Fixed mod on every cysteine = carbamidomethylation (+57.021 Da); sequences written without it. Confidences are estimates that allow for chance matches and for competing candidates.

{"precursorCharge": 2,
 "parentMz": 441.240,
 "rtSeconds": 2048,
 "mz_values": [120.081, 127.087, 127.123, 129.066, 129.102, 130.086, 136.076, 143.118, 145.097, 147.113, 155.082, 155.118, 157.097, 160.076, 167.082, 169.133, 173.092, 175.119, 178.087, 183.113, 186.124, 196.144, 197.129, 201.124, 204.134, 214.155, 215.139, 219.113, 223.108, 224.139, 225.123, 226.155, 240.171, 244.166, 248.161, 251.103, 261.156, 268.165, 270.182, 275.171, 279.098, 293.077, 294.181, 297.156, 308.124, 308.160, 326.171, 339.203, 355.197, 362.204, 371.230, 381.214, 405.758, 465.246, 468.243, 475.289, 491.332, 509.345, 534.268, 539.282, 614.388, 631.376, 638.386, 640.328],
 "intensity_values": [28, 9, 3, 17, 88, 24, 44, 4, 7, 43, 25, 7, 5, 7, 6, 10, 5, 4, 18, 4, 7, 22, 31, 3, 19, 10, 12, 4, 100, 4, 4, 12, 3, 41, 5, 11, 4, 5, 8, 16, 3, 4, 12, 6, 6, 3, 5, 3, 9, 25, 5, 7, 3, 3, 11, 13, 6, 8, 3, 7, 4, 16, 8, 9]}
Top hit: SYGVISAGK, 98%
PTMs: none | Formula: C39H64N10O13 | Explained intensity: 50% | Cleavages seen: 7 of 8 | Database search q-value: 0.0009 | Protein match: Transcriptional coactivator p15 (PC4) C-terminal domain-containing protein (TDE_2571, Q73K20) | Position in protein: 14-22 | Taxon: Treponema denticola | Observed mass: 880.465 Da
Fragment assignments:
m/z 129.102: y1-H2O
m/z 130.086: y1-NH3
m/z 136.076: Y immonium
m/z 147.113: y1
m/z 173.092: y4-NH3²⁺
m/z 186.124: y2-H2O
m/z 204.134: y2
m/z 223.108: a2
m/z 251.103: b2
m/z 270.182: internal GVI
m/z 275.171: y3
m/z 308.124: b3
m/z 362.204: y4
m/z 371.230: internal VISA
m/z 475.289: y5
m/z 631.376: y7

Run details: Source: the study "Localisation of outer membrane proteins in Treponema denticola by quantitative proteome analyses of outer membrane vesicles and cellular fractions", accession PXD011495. In terms of species, the sample is from Treponema denticola ATCC 35405. Protease: trypsin. Peptides were fragmented with HCD and the spectra were recorded on Q Exactive.